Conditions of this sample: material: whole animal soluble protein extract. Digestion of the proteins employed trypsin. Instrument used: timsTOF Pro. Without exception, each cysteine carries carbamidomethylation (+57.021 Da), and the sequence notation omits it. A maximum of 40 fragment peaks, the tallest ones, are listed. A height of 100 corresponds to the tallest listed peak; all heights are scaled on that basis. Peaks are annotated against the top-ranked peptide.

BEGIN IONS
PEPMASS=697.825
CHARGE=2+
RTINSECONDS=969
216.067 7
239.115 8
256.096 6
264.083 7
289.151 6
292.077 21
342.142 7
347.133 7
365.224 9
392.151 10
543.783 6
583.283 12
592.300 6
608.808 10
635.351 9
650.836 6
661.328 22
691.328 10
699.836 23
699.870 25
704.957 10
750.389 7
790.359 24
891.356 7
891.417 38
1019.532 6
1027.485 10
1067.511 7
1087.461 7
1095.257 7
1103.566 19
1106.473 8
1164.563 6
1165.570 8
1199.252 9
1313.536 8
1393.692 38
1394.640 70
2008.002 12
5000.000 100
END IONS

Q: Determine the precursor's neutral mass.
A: Using (m/z − 1.00728) × 2, the mass is 1393.635 Da.

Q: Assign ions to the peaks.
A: 264.083 (a2), 292.077 (b2), 543.783 (y9-NH3²⁺), 608.808 (y10-H2O²⁺), 661.328 (y5), 790.359 (y6), 891.417 (y7), 1103.566 (y9), 1106.473 (b9), 1394.640 (parent)

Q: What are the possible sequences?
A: CMVLTEEKDNR, 99%

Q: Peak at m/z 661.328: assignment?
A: m/z 661.328 is assigned as y5, that is, the last 5 residues (EKDNR), charge 1+.